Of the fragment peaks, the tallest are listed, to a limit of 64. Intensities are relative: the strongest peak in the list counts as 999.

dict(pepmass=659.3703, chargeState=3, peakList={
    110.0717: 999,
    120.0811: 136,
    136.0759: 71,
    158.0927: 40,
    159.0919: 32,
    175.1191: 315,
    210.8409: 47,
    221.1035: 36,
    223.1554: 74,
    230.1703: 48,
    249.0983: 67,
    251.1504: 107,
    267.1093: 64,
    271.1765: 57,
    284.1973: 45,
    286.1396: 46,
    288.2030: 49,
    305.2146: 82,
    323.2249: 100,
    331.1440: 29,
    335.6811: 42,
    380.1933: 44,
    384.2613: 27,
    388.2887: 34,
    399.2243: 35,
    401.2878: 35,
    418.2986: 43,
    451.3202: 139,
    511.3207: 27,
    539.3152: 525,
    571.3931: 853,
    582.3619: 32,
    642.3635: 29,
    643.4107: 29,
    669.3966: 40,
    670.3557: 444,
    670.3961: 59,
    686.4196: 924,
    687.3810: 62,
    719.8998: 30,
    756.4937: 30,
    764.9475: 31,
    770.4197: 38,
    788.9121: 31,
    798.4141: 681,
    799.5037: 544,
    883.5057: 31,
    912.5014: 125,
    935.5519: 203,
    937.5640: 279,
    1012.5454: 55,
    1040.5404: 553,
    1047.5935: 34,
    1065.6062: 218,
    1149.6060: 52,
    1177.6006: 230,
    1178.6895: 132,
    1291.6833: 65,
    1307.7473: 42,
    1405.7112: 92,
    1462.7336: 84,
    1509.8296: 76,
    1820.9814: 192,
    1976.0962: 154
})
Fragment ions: [(175.12, "y1 +R"), (288.20, "y2 +L"), (401.29, "y3 +L"), (571.39, "y5 +GI"), (686.42, "y6 +N(deam)"), (799.50, "y7 +L"), (1065.61, "y9 +EH"), (1178.69, "y10 +L"), (539.32, "b2 +(tmtpro)-YA"), (670.36, "b3 +M"), (798.41, "b4 +Q"), (1040.54, "b6 +LE"), (1177.60, "b7 +H"), (1405.71, "b9 +LN(deam)"), (1462.73, "b10 +G"), (158.09, "y1-17"), (271.18, "y2-17"), (384.26, "y3-17"), (669.40, "y6-17"), (1047.59, "y9-18"), (511.32, "a2"), (642.36, "a3"), (770.42, "a4"), (1012.55, "a6"), (1149.61, "a7"), (1976.10, "parent"), (223.16, "int(HL-28)"), (249.10, "int(EH-18)"), (251.15, "int(HL)"), (267.11, "int(EH)"), (284.20, "int(GIL)"), (286.14, "int(LN(deam)G)"), (331.14, "int(AMQ)"), (380.19, "int(LEH)"), (399.22, "int(LN(deam)GI)"), (110.07, "immonium H"), (136.08, "immonium Y"), (305.21, "cleaved tag")]
Ranked matches:
1. (tmtpro)-YAMQLEHLN(deam)GILLR | 0.99
Modified residues: a TMTpro tag on the N-terminus and deamidation on N9
Elemental formula: C83[13C]7H147N21[15N]2O24S
Matched intensity: 80%
Cleavages seen: 12 of 13
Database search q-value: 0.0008
Taxon: Python bivittatus
Precursor neutral mass: 1975.089 Da
Order not fixed by the main ion series: Y1-A2

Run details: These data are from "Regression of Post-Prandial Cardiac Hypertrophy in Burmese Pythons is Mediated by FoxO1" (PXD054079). The sample was prepared from Python bivittatus. Recorded for this sample: material: heart ventricle tissue; mixed: pooled feeding timepoints (TMT multiplex). Enzyme used for proteolysis: trypsin. Instrument: Q Exactive HF-X. Processing: isotope clusters collapsed and converted to charge 1; other peaks left as measured.